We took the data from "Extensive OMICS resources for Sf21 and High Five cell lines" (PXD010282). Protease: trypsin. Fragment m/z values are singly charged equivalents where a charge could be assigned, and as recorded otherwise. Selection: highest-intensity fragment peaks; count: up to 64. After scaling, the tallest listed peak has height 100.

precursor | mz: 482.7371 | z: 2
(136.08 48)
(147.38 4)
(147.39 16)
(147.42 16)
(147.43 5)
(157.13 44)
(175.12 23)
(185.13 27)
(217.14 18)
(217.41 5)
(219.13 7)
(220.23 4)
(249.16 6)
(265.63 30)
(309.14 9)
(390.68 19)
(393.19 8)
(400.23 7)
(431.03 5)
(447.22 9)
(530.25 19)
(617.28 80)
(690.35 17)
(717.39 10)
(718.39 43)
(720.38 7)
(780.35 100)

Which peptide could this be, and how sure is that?
ALYSHMSR
Certainty: 0.99
Alternatives: nothing close

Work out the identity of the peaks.
y1 175.12
y3 393.19
y4 530.25
y4(2+) 265.63
y5 617.28
y5(2+) 309.14
y6 780.35
y6(2+) 390.68
y7(2+) 447.22
b2 185.13
a2 157.13
immonium Y 136.08

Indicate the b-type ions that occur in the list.
b2.

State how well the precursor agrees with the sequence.
Since the calculated m/z is 482.7371, the error works out to 0.0 ppm.

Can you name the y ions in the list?
y1, y3, y4, y5, y6 and y7.